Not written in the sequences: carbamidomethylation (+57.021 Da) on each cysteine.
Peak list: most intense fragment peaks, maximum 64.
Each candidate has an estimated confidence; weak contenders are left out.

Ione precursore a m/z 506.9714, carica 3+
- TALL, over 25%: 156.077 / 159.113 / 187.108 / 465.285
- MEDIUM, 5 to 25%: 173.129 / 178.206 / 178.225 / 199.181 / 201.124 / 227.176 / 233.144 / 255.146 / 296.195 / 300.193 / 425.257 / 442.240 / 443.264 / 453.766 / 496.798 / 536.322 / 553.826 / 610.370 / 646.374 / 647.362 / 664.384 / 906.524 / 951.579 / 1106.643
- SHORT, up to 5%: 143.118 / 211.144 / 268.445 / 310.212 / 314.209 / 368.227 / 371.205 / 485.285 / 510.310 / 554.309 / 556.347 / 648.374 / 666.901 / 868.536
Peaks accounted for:
156.077 → y1 +H
255.146 → y2 +V
368.227 → y3 +L
465.285 → y4 +P
233.144 → y4++
536.322 → y5 +A
664.384 → y6 +Q
906.524 → y7 +K(+114.04)
453.766 → y7++
510.310 → y8++ +L
1106.643 → y9 +S
553.826 → y9++
610.370 → y10++ +I
666.901 → y11++ +L
187.108 → b2 +SV
300.193 → b3 +L
647.362 → y6-NH3
159.113 → a2
173.129 → internal-IS-CO
199.181 → internal-LI-CO
201.124 → internal-IS
211.144 → internal-PL
227.176 → internal-LI
310.212 → internal-PLV
314.209 → internal-LIS
371.205 → internal-K(+114.04)Q
425.257 → internal-SLK(+114.04)-H2O
442.240 → internal-K(+114.04)QA
443.264 → internal-SLK(+114.04)
556.347 → internal-ISLK(+114.04)
Putative peptide: SVLISLK(+114.04)QAPLVH
P(correct): 0.99
PTMs: a diglycine remnant of ubiquitin on K7 | Elemental formula: C69H119N19O19 | Matched intensity: 87% | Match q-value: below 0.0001 | Protein match: Clathrin light chain A (CLTA, P09496) | Neutral mass: 1517.892 Da | Residues the ladder does not order: S1-V2

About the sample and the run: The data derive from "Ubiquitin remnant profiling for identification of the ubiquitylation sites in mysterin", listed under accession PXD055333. Sample origin: Homo sapiens. Proteolytic enzyme: trypsin. Fragmentation by HCD; spectra measured on Orbitrap Fusion Lumos.